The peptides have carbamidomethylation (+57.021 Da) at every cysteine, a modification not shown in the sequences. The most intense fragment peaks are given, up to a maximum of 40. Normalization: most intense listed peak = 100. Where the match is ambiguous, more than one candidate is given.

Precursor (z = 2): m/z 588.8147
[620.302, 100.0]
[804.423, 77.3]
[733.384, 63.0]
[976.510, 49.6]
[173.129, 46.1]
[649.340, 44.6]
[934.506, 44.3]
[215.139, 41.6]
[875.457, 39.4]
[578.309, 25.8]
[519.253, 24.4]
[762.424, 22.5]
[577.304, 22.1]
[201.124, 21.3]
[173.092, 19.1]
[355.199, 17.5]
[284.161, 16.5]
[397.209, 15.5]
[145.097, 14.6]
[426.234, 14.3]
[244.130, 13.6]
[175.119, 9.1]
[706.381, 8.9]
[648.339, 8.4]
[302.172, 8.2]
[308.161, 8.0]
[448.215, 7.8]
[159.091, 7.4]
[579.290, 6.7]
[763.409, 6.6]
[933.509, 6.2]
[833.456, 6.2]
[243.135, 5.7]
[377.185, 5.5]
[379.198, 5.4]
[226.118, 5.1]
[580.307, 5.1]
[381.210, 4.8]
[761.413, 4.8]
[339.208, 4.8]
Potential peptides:
* SLTAAITAASDR | 99%
Modifications: none; Chemical formula: C48H85N15O19; Mass error: +0.2 ppm; Matched intensity: 69%; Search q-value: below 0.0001; Neutral mass: 1175.615 Da; Stretches of unproven order: S1-L2, A9-D11
Identified fragments: 620.302 = y6+ | 804.423 = y8+ | 733.384 = y7+ | 976.510 = y10+ | 173.129 = a2+ | 215.139 = int(LT) | 875.457 = y9+ | 519.253 = y5+ | 201.124 = b2+ | 173.092 = int(TA) | 355.199 = b4-H2O+ | 284.161 = b3-H2O+ | 145.097 = int(TA-CO) | 426.234 = b5-H2O+ | 244.130 = int(TAA) | 175.119 = y1+ | 302.172 = b3+ | 448.215 = y4+ | 226.118 = int(TAA-H2O) | 580.307 = parent-NH3++

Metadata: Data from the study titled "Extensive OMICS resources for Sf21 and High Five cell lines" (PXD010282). The study's record names Spodoptera frugiperda and Trichoplusia ni. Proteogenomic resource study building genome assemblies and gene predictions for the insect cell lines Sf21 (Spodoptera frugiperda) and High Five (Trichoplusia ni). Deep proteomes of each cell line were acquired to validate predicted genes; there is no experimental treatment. Sample details: strain: High Five; material: cells; extract: tryptic peptides, high pH reversed-phase prefractionated; method: MaxQuant Andromeda peak list, HCD FTMS. enzyme=trypsin. The peak lists were processed by MaxQuant, which moves fragments of known charge to their 1+ m/z.